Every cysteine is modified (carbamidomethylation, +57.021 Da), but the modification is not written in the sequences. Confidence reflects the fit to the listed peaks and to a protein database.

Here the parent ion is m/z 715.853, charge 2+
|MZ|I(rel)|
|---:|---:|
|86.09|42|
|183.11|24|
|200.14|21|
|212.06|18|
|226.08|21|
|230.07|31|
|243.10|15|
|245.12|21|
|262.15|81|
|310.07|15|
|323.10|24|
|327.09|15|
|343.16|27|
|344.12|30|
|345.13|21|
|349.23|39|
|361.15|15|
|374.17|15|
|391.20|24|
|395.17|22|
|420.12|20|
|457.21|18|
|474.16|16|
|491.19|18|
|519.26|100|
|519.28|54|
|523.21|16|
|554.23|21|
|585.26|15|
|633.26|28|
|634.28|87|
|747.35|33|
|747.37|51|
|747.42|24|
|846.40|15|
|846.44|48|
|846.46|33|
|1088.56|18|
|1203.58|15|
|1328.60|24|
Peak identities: 200.14 = a2; 262.15 = y2; 343.16 = b3; 344.12 = internal NDN; 374.17 = y3-NH3; 391.20 = y3; 457.21 = b4; 519.26 = y5; 585.26 = b5; 634.28 = y6; 747.37 = y7; 846.44 = y8; 1088.56 = y10; 1203.58 = y11
Candidate: INDNQVIDGAESR
Posterior probability: 99%
Molecular formula: C57H95N19O24
Bond coverage: 9 of 12
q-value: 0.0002
Measured neutral mass: 1429.691 Da
Residues the ladder does not order: I1-N2, G9-A10, S12-R13

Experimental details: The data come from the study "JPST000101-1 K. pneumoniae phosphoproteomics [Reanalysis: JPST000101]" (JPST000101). Sample origin: Klebsiella pneumoniae. Recorded for this sample: extract: phosphopeptide enrichment. Digestion: trypsin. The instrument in this experiment was TripleTOF 5600.